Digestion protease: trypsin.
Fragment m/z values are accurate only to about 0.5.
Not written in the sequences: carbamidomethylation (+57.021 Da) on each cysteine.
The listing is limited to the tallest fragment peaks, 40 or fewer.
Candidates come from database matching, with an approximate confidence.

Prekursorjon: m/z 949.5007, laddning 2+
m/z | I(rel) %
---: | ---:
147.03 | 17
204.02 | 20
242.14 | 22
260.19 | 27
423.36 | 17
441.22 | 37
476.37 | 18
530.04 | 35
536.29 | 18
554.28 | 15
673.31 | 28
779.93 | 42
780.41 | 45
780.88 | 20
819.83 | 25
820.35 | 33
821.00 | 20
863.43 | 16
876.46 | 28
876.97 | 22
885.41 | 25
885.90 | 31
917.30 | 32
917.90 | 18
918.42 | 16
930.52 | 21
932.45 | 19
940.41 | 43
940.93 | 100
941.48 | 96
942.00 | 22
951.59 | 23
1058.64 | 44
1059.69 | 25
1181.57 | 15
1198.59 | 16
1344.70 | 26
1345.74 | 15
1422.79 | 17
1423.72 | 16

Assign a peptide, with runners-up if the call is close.
(-17.03)-QLDTLGNDKGRLQSELK, very strong

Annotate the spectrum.
147.03: y1
260.19: y2
476.37: y4
930.52: y8
1058.64: y9
530.04: y9++
1344.70: y12
673.31: y12++
780.41: y14++
441.22: b4
554.28: b5
1181.57: b11
1422.79: b13
819.83: b15++
876.46: b16++
242.14: y2-H2O
536.29: b5-H2O
940.41: precursor-H2O++
941.48: precursor-NH3++
1059.69: y9 M+1
1345.74: y12 M+1
1423.72: b13 M+1

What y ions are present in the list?
y1, y2, y4, y8, y9, y12 and y14.

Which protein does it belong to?
Keratin, type II cytoskeletal 4 (KRT4, P19013), residues 198 to 214.

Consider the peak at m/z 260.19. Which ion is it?
The signal at m/z 260.19 is annotated y2: the last 2 residues (LK), charge 1+.

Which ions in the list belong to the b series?
b4, b5, b11, b13, b15 and b16.